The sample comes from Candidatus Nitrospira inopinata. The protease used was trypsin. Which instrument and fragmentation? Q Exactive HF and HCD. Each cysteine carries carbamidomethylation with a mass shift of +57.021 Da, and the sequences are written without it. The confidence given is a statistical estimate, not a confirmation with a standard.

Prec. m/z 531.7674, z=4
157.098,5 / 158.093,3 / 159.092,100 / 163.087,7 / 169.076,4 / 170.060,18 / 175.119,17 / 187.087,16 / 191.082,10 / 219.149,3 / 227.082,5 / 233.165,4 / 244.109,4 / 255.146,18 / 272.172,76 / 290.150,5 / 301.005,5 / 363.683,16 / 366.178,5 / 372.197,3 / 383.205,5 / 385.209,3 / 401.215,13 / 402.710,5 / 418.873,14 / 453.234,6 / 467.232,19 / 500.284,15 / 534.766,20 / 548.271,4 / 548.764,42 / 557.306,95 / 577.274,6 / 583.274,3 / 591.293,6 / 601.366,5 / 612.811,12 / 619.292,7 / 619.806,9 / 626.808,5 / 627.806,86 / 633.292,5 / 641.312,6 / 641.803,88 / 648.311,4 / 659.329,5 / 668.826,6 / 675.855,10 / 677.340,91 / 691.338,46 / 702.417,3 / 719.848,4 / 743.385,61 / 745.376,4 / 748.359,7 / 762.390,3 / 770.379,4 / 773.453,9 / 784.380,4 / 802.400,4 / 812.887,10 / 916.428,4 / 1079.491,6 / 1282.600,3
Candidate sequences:
- RFTNEREYWVWGVEPR (prob. 0.99)
Chemical formula: C98H138N28O26
Mass error: +3.2 ppm
Explained intensity: 62%
Bonds covered: 11 of 15
Protein: Putative Iron(III) dicitrate transport protein FecA (NITINOP_1884, A0A0S4KUJ1)
Position in protein: 385-400
Measured neutral mass: 2123.040 Da
Ion assignments: 157.098 int GV | 158.093 y1-17 | 159.092 imm W | 175.119 y1 | 244.109 int WG | 255.146 y2-17 | 272.172 y2 | 363.683 y6-17^2 | 366.178 b8^3 | 372.197 y6^2 | 383.205 y3-18 | 401.215 y3 | 402.710 b6^2 | 467.232 b7^2 | 500.284 y4 | 548.764 b8^2 | 557.306 y5 | 633.292 b9-17^2 | 641.803 b9^2 | 648.311 b5 | 691.338 b10^2 | 743.385 y6 | 784.380 b11^2 | 812.887 b12^2 | 916.428 b7-17 | 1079.491 b8-17 | 1282.600 b9